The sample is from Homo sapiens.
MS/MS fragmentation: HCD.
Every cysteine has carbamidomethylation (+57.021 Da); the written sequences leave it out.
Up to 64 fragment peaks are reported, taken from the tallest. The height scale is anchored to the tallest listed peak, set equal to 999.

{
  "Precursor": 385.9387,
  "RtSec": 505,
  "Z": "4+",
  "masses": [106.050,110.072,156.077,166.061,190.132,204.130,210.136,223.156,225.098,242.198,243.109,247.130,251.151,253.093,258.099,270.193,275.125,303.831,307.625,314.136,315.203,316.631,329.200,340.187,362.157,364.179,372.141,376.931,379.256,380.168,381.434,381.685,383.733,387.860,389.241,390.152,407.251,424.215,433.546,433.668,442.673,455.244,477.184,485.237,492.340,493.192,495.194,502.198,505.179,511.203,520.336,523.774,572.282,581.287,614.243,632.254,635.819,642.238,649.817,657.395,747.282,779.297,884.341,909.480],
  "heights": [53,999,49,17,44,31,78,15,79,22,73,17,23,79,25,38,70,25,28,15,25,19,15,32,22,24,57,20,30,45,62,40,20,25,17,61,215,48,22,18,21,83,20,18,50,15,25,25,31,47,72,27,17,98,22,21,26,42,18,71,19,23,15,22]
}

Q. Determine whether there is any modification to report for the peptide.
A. No.

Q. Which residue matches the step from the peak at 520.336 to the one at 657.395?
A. Between the peaks lies a gap of 137.059, matching histidine (H), for which the residue mass is 137.059.

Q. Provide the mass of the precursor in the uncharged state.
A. 1539.726 Da, the result of (m/z minus 1.00728) times 4.

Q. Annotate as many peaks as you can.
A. y1+ at 106.050; y2+ at 243.109; y3+ at 380.168; y4+ at 495.194; y5+ at 632.254; y5++ at 316.631; y6+ at 747.282; y7+ at 884.341; y7++ at 442.673; y8++ at 511.203; b2+ at 270.193; b3+ at 407.251; b3++ at 204.130; b4+ at 520.336; b5+ at 657.395; b5++ at 329.200; b7+ at 909.480; b7++ at 455.244; b7+++ at 303.831; b8++ at 523.774; b9++ at 581.287; b9+++ at 387.860; b10++ at 649.817; b10+++ at 433.546; y2-H2O+ at 225.098; y3-H2O+ at 362.157; y4-H2O+ at 477.184; y5-H2O+ at 614.243; y5-H2O++ at 307.625; y7-H2O++ at 433.668; y8-H2O++ at 502.198; b3-H2O+ at 389.241; b9-H2O++ at 572.282; a2+ at 242.198; a3+ at 379.256; a4+ at 492.340; precursor-H2O++++ at 381.434; precursor-NH3++++ at 381.685; IH-CO internal at 223.156; HH-CO internal at 247.130; IH internal at 251.151; HD internal at 253.093; HH internal at 275.125; HHD internal at 390.152; HDHD internal at 505.179; imm H at 110.072

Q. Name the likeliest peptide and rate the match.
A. RIHIHHDHDHHS
P(correct): 0.99

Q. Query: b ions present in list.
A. b2, b3, b4, b5, b7, b8, b9 and b10.

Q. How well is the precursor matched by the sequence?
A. The expected m/z is 385.9371, making the error +4.2 ppm.

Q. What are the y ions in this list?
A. y1, y2, y3, y4, y5, y6, y7 and y8.

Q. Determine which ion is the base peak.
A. At m/z 110.072: imm H, corresponding to the immonium ion of histidine.